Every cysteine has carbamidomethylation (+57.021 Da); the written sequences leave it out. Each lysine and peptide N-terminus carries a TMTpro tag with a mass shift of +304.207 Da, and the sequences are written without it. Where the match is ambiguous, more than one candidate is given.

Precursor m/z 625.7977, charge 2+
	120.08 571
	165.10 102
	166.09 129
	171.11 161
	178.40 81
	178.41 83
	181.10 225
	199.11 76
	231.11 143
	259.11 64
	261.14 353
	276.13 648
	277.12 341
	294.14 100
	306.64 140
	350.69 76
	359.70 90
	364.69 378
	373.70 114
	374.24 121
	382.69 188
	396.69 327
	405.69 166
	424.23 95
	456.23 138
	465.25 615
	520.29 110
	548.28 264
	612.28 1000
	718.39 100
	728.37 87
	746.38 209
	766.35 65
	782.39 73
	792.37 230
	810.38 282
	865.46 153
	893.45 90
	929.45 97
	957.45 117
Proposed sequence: CM(ox)PTFQF
Chance of being right: 99%
Could also be: n/a
Modified residues: oxidation on M2 | Formula: C50[13C]7H84N10[15N]2O15S2 | Error: +1.0 ppm | Cleavages seen: 5 of 6 | Neutral mass: 1249.581 Da | Termini: one end was not made by the enzyme | Order taken from the database: P3-T4
Matched peaks: 120.08 = F immonium; 166.09 = y1; 171.11 = int PT-CO; 181.10 = int PT-H2O; 199.11 = int PT; 276.13 = y2-H2O; 277.12 = y2-NH3; 294.14 = y2; 465.25 = b1; 548.28 = b2-CH4SO; 612.28 = b2; 746.38 = b4-CH4SO; 782.39 = a4; 792.37 = b4-H2O; 810.38 = b4; 893.45 = b5-CH4SO; 929.45 = a5; 957.45 = b5

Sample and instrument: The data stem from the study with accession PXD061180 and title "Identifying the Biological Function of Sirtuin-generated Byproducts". Sample organism: Homo sapiens. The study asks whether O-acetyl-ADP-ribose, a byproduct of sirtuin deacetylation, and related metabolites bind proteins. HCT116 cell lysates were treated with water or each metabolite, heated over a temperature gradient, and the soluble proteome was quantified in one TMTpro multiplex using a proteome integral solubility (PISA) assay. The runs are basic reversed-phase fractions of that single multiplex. Experimental condition: strain: HCT116; material: cell lysate; extract: soluble fraction after 48-58 °C heat gradient; multiplexed treatments: water control, O-acetyl-ADP-ribose, ADP-ribose, nicotinamide, NAD, AMP (1 mM each). Peptides were generated by digestion with trypsin. The instrument in this experiment was Orbitrap Fusion Lumos; ions were fragmented by HCD.